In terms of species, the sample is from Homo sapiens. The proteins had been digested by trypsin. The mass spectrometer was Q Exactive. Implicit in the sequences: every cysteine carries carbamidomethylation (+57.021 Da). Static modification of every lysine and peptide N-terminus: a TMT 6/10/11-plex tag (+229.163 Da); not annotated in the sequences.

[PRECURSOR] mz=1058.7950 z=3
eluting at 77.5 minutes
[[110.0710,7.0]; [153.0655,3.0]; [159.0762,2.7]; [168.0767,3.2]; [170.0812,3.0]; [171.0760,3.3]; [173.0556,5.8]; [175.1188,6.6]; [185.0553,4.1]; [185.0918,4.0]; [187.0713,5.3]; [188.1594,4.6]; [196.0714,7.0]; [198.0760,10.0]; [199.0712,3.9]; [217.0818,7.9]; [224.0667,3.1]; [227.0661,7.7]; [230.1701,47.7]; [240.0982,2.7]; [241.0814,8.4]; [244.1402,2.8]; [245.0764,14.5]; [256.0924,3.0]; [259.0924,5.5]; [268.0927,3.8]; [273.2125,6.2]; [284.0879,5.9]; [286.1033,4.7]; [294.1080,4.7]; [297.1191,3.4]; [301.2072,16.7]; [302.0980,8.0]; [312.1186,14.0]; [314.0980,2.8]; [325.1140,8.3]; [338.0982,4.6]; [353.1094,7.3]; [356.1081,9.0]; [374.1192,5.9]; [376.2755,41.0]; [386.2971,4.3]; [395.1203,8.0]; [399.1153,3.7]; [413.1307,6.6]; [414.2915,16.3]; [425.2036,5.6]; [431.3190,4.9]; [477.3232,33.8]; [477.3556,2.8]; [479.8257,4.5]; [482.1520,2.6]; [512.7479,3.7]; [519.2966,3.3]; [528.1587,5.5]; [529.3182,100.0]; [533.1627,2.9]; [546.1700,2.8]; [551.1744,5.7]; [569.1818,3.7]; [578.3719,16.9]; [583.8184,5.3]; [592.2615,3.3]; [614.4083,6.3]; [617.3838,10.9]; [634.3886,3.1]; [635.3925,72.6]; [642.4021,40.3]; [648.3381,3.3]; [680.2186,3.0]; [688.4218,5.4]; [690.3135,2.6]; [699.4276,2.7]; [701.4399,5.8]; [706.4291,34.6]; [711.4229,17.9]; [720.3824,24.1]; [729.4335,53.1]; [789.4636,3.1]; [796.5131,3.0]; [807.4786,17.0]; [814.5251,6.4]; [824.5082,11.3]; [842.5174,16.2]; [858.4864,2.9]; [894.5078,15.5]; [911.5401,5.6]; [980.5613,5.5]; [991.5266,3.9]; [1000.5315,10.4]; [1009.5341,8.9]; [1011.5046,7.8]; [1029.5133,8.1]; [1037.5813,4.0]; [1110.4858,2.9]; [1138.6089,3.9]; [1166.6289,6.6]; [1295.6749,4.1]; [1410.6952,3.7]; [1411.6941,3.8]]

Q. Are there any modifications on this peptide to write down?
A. Modified: yes (phosphorylation on S7 and phosphorylation on S8).

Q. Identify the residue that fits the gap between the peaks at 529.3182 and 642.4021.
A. The separation is 113.0839, consistent with leucine or isoleucine (L/I) at residue mass 113.0841.

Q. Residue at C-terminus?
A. Lysine, K.

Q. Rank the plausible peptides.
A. ALDISLS[Phospho]S[Phospho]GEEDEGDEEDSTAGTTK
Match confidence: 90%

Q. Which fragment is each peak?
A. 159.08 internal GT, 173.06 internal GD, 187.07 internal GE, 217.08 internal ED-CO, 227.07 internal ED-H2O, 230.17 tag ion, 241.08 internal EE-H2O, 245.08 internal ED, 259.09 internal EE, 273.21 a1, 284.09 internal DEG-H2O, 301.21 b1, 302.10 internal DEG, 356.11 internal EED-H2O, 374.12 internal EED, 376.28 y1, 386.30 a2, 414.29 b2, 477.32 y2, 529.32 b3, 578.37 y3, 614.41 a4, 617.38 y4-H2O, 635.39 y4, 642.40 b4, 688.42 y5-H2O, 701.44 a5, 706.43 y5, 711.42 b5-H2O, 729.43 b5, 789.46 y6-H2O, 807.48 y6, 814.53 a6, 824.51 b6-H2O, 842.52 b6, 894.51 y7, 911.54 b7-H3PO4, 991.53 y8-H2O